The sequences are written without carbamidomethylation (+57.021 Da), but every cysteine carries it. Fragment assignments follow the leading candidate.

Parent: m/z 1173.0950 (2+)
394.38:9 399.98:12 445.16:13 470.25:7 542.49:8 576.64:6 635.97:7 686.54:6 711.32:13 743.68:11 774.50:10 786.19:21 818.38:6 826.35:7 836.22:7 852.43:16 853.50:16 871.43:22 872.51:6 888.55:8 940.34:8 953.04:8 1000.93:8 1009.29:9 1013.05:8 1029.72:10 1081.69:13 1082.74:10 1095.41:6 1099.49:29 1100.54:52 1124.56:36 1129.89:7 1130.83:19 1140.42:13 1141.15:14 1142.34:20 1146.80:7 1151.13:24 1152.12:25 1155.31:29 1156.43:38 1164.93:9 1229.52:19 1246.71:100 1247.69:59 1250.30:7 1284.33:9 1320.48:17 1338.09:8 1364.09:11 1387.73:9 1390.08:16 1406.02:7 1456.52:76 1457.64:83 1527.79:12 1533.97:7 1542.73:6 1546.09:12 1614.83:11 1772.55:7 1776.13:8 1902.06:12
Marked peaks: 445.16 is y4, 852.43 is y7 +FME, 1246.71 is y11, 1456.52 is y13 +PL, 1527.79 is y14 +A, 1614.83 is y15 +S, 1129.89 is y20²⁺, 818.38 is b7, 1099.49 is b10 +APL, 1229.52 is y11-NH3, 871.43 is b8-H2O, 1164.93 is precursor-NH3²⁺, 1247.69 is y11+i, 1457.64 is y13+i
Top candidate: SLIEQCSAPLPPSIFMELANK
ID confidence: high
Mods: only the fixed ones
Formula: C104H169N25O32S2
Mass error: -2.2 ppm
Explained intensity: 42%
Order taken from the database: L2-C6, P9-L10, P11-I14, F15-E17, L18-K21

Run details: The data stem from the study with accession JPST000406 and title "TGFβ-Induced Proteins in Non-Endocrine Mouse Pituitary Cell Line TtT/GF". The sample was taken from Mus musculus. TtT/GF cells SILAC-labelled (light Arg/Lys vs 13C6 Arg/Lys); vehicle (light) mixed with TGFβ or SB431542 (heavy) samples; proteins fractionated into about 24 fractions; LC-MS/MS on LTQ Orbitrap. Conditions of this sample: strain: TtT/GF; material: cultured cells; silac mix: vehicle (light) and SB431542 TGFβ receptor I inhibitor (heavy); fraction: fraction 3. The digestion used trypsin. Note that the instrument was LTQ Orbitrap. Fragment m/z values are accurate only to about 0.5.